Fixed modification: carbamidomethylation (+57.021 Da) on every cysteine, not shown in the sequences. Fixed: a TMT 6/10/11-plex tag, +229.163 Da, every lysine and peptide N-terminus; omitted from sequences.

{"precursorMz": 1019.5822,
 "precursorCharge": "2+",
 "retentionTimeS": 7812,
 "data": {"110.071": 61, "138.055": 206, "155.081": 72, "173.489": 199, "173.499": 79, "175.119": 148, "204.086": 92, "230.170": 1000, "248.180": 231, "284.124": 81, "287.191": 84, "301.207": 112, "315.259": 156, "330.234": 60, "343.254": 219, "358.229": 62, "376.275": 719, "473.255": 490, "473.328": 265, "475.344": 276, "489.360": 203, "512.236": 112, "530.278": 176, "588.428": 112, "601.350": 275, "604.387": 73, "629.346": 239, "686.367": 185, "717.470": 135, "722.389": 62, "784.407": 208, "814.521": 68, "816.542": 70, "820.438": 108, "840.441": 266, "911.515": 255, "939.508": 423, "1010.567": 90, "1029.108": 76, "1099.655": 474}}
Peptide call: GADGVGPGVPGEVEIVK
Match probability: 0.99
Runners-up: none
Formula: C85[13C]8H154N20[15N]2O28
Theoretical neutral mass: 2037.1512 Da
Mass error: -0.7 ppm
Bond coverage: 13 of 16
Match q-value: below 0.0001
Precursor neutral mass: 2037.150 Da
Order not fixed by the main ion series: P7-G8, P10-E12
Peak annotations: 376.275 is y(1), 475.344 is y(2), 588.428 is y(3), 717.470 is y(4), 816.542 is y(5), 1099.655 is y(8), 287.191 is b(1), 358.229 is b(2), 473.255 is b(3), 530.278 is b(4), 629.346 is b(5), 686.367 is b(6), 840.441 is b(8), 939.508 is b(9), 330.234 is a(2), 601.350 is a(5), 911.515 is a(9), 155.081 is internal GP, 284.124 is internal PGE, 512.236 is internal PGEVE, 230.170 is tag ion

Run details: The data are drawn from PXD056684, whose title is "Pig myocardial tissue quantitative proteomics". Biological source: Sus scrofa domesticus. Conditions of this sample: strain: Large White; material: myocardial tissue. Protease: trypsin. The instrument was Orbitrap Fusion, and the fragmentation method was HCD.